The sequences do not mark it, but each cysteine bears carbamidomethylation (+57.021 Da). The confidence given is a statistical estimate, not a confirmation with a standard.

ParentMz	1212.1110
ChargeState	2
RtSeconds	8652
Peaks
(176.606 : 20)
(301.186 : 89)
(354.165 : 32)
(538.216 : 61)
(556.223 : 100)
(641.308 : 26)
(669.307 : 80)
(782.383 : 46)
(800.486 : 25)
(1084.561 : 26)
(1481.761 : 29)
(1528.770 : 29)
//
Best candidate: [-17.0265]-QLESDLLIEESVLNQAIEDPGK
Confidence: 0.90
Competing matches: none
Modified residues: cyclisation to pyroglutamate on the N-terminus
Monoisotopic mass: 2422.2115 Da
Precursor mass error: -1.7 ppm
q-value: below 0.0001
Taxon: Homo sapiens
Stretches of unproven order: Q1-E3, S4-D5, L7-V12, L13-D19, P20-K22
Fragment ions:
556.223 b5
301.186 y3
669.307 b6
538.216 b5-H2O
354.165 b3
1084.561 y10
641.308 y6-NH3

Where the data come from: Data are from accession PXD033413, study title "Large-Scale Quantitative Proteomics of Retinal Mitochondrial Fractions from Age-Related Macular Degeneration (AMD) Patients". Sample from Homo sapiens. Sample conditions: material: retinal pigment epithelium, organelle-enriched fraction; clinical group: early AMD (Minnesota Grading System stage 2). Proteins were cut into peptides with trypsin. Acquisition instrument: Orbitrap Fusion Lumos.